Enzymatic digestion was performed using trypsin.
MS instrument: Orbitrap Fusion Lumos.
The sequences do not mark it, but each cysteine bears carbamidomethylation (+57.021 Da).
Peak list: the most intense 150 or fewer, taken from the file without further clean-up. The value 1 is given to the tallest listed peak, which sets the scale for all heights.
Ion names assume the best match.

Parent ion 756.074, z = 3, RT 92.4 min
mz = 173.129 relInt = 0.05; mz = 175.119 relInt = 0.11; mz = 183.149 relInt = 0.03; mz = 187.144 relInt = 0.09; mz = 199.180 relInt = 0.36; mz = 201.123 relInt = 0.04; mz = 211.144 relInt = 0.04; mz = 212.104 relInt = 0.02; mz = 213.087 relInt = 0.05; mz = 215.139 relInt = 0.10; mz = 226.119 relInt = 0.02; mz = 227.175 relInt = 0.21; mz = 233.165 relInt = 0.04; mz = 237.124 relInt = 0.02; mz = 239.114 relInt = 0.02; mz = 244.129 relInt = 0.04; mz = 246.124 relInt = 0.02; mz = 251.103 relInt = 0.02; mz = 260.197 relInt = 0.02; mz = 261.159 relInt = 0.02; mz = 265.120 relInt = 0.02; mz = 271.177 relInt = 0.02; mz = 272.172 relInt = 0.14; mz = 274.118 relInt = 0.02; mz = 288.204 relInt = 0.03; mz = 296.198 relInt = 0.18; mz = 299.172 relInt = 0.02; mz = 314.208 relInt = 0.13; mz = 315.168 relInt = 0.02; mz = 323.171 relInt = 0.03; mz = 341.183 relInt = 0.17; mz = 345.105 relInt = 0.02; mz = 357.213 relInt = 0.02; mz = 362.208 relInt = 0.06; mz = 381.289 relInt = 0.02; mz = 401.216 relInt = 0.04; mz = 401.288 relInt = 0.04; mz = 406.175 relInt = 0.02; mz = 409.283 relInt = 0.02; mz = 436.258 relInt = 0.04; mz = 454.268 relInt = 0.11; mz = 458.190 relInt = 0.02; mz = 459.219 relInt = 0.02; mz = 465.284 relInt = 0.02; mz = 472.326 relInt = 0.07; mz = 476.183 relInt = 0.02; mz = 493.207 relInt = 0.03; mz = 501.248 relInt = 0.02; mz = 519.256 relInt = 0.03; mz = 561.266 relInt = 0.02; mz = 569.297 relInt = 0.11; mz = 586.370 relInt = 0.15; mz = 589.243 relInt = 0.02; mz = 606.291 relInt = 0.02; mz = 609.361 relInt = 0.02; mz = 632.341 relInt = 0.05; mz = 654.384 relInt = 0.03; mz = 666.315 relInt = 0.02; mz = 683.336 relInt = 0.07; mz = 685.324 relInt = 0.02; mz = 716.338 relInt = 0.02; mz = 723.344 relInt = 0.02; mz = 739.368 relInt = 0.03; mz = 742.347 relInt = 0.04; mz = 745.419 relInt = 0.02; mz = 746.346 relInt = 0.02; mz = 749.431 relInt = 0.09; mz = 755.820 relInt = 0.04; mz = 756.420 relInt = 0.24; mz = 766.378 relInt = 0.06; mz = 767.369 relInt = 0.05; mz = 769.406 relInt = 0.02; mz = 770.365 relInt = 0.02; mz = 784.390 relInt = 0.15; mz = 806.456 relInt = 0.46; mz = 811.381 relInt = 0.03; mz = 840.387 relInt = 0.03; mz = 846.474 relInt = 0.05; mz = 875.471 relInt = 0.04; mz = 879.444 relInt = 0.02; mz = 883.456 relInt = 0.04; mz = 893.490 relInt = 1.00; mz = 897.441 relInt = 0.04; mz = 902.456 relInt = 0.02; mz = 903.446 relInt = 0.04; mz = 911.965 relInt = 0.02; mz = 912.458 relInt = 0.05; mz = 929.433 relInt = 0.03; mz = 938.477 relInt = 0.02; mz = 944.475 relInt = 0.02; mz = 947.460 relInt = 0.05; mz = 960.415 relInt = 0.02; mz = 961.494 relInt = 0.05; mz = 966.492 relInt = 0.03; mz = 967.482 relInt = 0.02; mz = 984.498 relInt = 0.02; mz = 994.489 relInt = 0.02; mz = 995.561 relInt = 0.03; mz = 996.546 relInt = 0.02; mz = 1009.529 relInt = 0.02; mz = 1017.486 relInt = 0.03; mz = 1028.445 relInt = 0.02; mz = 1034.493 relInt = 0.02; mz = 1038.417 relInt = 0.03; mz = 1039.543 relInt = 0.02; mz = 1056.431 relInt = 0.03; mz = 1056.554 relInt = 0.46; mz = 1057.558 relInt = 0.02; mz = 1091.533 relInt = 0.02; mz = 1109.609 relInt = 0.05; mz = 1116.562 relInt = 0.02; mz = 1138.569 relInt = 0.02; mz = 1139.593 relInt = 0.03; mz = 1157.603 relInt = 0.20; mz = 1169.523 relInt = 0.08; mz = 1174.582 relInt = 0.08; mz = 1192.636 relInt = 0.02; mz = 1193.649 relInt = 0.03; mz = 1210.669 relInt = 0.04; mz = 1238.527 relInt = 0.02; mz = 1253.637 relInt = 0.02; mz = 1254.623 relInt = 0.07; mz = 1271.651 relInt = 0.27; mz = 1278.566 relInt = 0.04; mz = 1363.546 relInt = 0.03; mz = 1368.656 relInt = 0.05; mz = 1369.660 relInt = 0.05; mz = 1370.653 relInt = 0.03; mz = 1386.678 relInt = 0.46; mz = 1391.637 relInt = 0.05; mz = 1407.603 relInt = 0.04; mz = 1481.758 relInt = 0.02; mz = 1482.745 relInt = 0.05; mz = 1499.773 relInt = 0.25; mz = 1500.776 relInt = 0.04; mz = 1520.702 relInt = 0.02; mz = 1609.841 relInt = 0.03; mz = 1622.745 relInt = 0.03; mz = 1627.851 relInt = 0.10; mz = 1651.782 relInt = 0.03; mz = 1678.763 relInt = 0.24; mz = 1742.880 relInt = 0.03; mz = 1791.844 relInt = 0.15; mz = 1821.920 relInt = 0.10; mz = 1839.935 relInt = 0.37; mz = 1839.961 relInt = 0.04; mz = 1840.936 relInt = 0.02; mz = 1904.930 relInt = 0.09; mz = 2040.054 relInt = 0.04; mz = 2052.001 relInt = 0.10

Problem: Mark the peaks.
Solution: y1 +R = 175.119 | y2 +I = 288.204 | y3 +L = 401.288 | y4 +A = 472.326 | y5 +N = 586.370 | y6 +Y = 749.431 | y7 +G = 806.456 | y8 +S = 893.490 | y9 +Y = 1056.554 | y10 +T = 1157.603 | y11 +N = 1271.651 | y12 +D = 1386.678 | y13 +L = 1499.773 | y14 +K = 1627.851 | y15 +D = 1742.880 | y16 +P = 1839.935 | y18 +SL = 2040.054 | b2 +LL = 227.175 | b3 +S = 314.208 | b11 = 1210.669 | y2-NH3 = 271.177 | y8-H2O = 875.471 | y10-H2O = 1139.593 | y11-H2O = 1253.637 | y11-NH3 = 1254.623 | y12-H2O = 1368.656 | y12-NH3^2 = 685.324 | y13-H2O = 1481.758 | y13-NH3 = 1482.745 | y14-H2O = 1609.841 | y16-H2O = 1821.920 | y16-NH3^2 = 911.965 | b3-H2O = 296.198 | b4-H2O = 409.283 | b11-NH3 = 1193.649 | a2 = 199.180 | internal LS-CO = 173.129 | internal LP-CO = 183.149 | internal LS = 201.123 | internal LP = 211.144 | internal PD = 213.087 | internal TY-CO = 237.124 | internal DK = 244.129 | internal YS = 251.103 | internal TY = 265.120 | internal NAL = 299.172 | internal PDK = 341.183 | internal DKL = 357.213 | internal GYNA = 406.175 | internal LPDK = 454.268 | internal PDKLD = 569.297 | internal PDKLDN = 683.336 | y9 M+1 = 1057.558 | y12-H2O M+1 = 1369.660 | y12-H2O M+2 = 1370.653 | y13 M+1 = 1500.776 | y16 M+1 = 1840.936

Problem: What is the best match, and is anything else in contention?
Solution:
#1 LLSLPDKLDNTYSGYNALIR (99%)

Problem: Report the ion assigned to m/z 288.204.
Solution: The ion y2 gives the peak at m/z 288.204; it corresponds to the last 2 residues (IR), charge 1+.

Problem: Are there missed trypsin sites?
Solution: It contains 1, located after K7.

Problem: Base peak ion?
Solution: That peak, m/z 893.490, is y8: the last 8 residues (SGYNALIR), charge 1+.

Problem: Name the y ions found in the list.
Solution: y1, y2, y3, y4, y5, y6, y7, y8, y9, y10, y11, y12, y13, y14, y15, y16 and y18.